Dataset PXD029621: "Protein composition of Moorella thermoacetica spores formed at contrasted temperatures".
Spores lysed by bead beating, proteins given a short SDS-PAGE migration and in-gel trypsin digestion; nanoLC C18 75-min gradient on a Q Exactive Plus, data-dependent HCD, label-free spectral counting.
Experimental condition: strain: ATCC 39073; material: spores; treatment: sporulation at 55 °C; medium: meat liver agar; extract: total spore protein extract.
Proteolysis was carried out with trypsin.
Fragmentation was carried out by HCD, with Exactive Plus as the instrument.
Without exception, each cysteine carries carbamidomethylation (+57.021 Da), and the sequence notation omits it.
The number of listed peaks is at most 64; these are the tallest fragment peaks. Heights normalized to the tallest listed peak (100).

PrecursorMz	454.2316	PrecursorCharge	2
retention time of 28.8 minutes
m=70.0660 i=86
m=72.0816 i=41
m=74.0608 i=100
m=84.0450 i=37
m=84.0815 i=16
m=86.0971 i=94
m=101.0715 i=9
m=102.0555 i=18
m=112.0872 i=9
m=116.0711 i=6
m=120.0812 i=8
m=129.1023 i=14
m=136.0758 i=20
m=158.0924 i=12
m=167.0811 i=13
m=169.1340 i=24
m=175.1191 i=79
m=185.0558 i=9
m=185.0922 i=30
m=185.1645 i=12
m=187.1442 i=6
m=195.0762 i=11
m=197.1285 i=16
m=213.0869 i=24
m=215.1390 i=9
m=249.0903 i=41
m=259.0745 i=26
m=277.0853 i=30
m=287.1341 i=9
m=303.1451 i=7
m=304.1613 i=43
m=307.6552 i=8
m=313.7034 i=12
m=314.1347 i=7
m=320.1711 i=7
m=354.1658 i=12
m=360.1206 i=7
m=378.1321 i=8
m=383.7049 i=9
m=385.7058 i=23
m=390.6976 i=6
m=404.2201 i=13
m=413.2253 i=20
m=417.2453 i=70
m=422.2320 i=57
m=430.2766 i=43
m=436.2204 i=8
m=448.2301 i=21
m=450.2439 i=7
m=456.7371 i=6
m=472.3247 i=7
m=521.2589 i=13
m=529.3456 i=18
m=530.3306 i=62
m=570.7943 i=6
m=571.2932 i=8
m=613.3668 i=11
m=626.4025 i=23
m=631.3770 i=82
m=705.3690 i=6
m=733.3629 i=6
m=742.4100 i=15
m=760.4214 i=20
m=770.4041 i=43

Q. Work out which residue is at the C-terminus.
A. Arginine, R.

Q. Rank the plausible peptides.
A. M[+15.9949]ETLLER (high, 99%)

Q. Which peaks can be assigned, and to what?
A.
74.0608  imm T
84.0450  imm E-H2O
86.0971  imm L/I
102.0555  imm E
112.0872  imm R-NH3
158.0924  y1-NH3
175.1191  y1
213.0869  b2-CH4SO
249.0903  a2
259.0745  b2-H2O
277.0853  b2
287.1341  y2-NH3
304.1613  y2
314.1347  b3-CH4SO
360.1206  b3-H2O
378.1321  b3
417.2453  y3
422.2320  precursor-CH4SO^2
530.3306  y4
613.3668  y5-H2O
631.3770  y5
742.4100  y6-H2O
760.4214  y6
Probably co-isolated: YRQPSTPVGVVR [z=3] - b2 320.1711, y4 430.2766, b3 448.2301, y5 529.3456, y6 626.4025, b6 733.3629